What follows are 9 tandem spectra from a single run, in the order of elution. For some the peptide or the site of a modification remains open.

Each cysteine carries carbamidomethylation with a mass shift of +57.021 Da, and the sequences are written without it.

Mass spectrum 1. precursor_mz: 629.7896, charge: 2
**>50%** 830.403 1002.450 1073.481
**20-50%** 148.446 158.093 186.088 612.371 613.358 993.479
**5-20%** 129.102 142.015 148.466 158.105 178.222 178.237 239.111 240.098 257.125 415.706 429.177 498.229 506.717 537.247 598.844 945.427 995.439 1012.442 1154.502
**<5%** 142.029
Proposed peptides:
1. NAAGDPNRESLD 90%
Share of listed intensity explained: 64%
Labelled peaks:
- 158.093: a2
- 186.088: b2
- 239.111: b3-H2O
- 240.098: b3-NH3
- 257.125: b3
- 415.706: y7++
- 429.177: b5
- 506.717: b10++
- 537.247: y10++
- 830.403: y7
- 945.427: y8
- 1002.450: y9
- 1012.442: b10
- 1073.481: y10

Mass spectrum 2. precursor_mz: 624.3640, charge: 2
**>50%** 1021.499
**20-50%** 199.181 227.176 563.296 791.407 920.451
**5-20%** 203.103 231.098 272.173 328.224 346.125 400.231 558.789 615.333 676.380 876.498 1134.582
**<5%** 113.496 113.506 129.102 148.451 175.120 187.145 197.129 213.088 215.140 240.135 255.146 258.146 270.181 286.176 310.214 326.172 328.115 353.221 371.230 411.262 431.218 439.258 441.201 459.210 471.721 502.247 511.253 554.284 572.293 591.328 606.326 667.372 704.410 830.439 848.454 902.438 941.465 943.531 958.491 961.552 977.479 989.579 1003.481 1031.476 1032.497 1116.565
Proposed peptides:
1. EKLPAATHLPLG picked at isotope +1 50%
Labelled peaks:
- 240.135: b2-H2O
- 258.146: b2
- 286.176: y3
- 353.221: b3-H2O
- 371.230: b3
- 848.454: b8
- 876.498: y9
- 943.531: b9-H2O
- 961.552: b9
- 989.579: y10

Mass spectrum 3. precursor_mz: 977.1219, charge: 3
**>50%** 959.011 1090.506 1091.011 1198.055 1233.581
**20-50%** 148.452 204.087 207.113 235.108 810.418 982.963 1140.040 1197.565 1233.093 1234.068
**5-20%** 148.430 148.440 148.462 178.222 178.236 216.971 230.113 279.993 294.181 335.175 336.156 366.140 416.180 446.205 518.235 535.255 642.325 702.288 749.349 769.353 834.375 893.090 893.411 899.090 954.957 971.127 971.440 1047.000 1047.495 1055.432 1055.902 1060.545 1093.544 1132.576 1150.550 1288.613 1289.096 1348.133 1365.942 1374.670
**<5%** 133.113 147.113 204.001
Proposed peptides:
1. SFTQADVSQGQIEYSHGPGEPGGSFAFK picked at isotope +1 98%
Share of listed intensity explained: 49%
Labelled peaks:
- 147.113: y1
- 207.113: a2
- 235.108: b2
- 294.181: y2
- 336.156: b3
- 416.180: internal-TQAD
- 446.205: b4-H2O
- 518.235: b5-NH3
- 535.255: b5
- 749.349: b7
- 769.353: y15++
- 810.418: y8
- 971.127: prec-NH3+++
- 982.963: y19++
- 1047.000: y20++
- 1047.495: y20++ isotope
- 1090.506: y21++
- 1091.011: y21++ isotope
- 1093.544: y11
- 1140.040: y22++
- 1150.550: y12
- 1197.565: y23++
- 1233.093: y24++
- 1288.613: y25-NH3++
- 1374.670: y14

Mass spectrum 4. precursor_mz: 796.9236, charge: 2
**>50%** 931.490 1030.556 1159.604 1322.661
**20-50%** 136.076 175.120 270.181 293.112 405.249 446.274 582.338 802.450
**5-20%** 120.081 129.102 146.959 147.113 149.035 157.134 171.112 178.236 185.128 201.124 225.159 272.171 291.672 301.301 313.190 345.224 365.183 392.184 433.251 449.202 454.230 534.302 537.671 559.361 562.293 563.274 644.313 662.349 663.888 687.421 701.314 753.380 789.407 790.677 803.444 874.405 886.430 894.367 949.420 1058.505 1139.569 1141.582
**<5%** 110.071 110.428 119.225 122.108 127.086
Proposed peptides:
1. LGVYEVEDQITAVR picked at isotope +1 98%
Share of listed intensity explained: 65%
Labelled peaks:
- 136.076: imm(Y)
- 171.112: b2
- 175.120: y1
- 270.181: b3
- 293.112: internal-YE
- 345.224: y3
- 392.184: internal-VYE
- 405.249: a4
- 433.251: b4
- 446.274: y4
- 449.202: internal-GVYE
- 559.361: y5
- 562.293: b5
- 687.421: y6
- 802.450: y7
- 931.490: y8
- 1030.556: y9
- 1141.582: y10-H2O
- 1159.604: y10
- 1322.661: y11

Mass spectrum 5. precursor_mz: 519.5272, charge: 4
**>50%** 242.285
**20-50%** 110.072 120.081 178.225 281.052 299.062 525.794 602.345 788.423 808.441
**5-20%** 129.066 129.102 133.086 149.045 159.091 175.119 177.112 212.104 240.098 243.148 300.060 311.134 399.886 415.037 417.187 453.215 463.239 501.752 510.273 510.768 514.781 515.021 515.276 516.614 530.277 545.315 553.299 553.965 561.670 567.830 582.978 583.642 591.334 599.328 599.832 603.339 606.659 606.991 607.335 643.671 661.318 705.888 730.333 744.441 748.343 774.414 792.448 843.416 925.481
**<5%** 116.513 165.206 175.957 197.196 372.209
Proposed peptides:
1. QQAAQHSTALLHWGALWR picked at isotope +1 99%
Share of listed intensity explained: 34%
Labelled peaks:
- 110.072: imm(H)
- 159.091: imm(W)
- 175.119: y1
- 240.098: b2-NH3
- 311.134: b3-NH3
- 453.215: b9-H2O++
- 463.239: y7++
- 515.021: prec-NH3++++
- 515.276: prec-NH3++++ isotope
- 516.614: y13+++
- 545.315: y4
- 582.978: y15+++
- 602.345: y5
- 603.339: y10-NH3++
- 606.659: y16+++
- 606.991: y16+++ isotope
- 705.888: y12++
- 774.414: y13++
- 788.423: y6
- 925.481: y7

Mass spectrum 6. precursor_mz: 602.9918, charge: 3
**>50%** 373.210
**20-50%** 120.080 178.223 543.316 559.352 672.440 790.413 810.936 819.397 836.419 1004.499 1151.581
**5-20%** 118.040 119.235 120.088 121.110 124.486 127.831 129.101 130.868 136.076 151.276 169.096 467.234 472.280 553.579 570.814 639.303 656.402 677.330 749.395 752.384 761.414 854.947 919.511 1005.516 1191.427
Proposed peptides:
1. VSVQLEASPAFLAVPEK with a sodium ion in place of a proton (+21.982 Da) (unlocalised) 90%
Labelled peaks:
- 120.080: imm(F)
- 169.096: b2-H2O
- 373.210: y3
- 472.280: y4
- 543.316: y5
- 656.402: y6
- 749.395: b7
- 761.414: y14++
- 810.936: y15++
- 819.397: b8-NH3
- 836.419: b8
- 1004.499: b10
- 1151.581: b11

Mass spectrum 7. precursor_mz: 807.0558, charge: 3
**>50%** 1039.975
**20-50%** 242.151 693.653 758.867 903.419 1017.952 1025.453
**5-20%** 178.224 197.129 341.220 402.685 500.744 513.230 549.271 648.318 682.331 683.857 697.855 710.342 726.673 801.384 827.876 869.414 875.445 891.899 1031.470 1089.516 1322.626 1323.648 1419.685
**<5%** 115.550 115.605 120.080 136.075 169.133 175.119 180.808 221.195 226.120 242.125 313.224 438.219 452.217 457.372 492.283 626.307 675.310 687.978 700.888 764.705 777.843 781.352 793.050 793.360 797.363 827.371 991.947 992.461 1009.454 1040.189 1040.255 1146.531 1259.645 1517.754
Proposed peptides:
1. GAIVPAQEVPPPTVPMDYSWAR with a calcium ion in place of two protons (+37.947 Da); the site is not settled 40%
Labelled peaks:
- 136.075: imm(Y)
- 169.133: internal-VP-CO
- 175.119: y1
- 197.129: internal-VP
- 242.151: b3
- 313.224: a4
- 341.220: b4
- 492.283: internal-PPPTV
- 513.230: y8++
- 682.331: y5
- 710.342: y12++
- 726.673: y19+++
- 758.867: y13++
- 797.363: y6
- 801.384: prec-NH3+++
- 891.899: y15++
- 903.419: b9
- 1025.453: y8
- 1031.470: y18-NH3++
- 1039.975: y18++
- 1089.516: y19++
- 1322.626: y11
- 1419.685: y12

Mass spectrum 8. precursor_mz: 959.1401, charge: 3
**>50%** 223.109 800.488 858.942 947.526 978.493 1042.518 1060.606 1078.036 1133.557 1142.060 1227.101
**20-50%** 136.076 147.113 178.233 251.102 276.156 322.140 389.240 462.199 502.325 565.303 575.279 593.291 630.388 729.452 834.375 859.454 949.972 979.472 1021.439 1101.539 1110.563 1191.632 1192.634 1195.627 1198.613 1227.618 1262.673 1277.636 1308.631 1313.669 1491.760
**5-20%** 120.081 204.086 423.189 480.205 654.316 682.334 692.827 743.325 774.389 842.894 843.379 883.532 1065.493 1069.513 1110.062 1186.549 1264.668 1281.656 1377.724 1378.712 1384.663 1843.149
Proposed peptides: unidentified

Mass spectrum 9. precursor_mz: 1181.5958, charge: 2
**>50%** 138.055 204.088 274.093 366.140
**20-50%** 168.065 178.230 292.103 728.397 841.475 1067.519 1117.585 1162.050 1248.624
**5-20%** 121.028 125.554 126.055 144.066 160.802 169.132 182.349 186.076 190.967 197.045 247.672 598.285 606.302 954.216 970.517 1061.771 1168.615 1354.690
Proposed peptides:
1. INPVWNEM(+15.99)IMFELPDDLLR picked at isotope +1 85%
Share of listed intensity explained: 20%
Labelled peaks:
- 728.397: y6
- 841.475: y7
- 970.517: y8
- 1067.519: y17++
- 1117.585: y9
- 1248.624: y10

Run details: The specimen is from Mus musculus. The protein sample was treated with trypsin for digestion. The peptide ions were fragmented by HCD; the mass spectrometer was Orbitrap Fusion Lumos.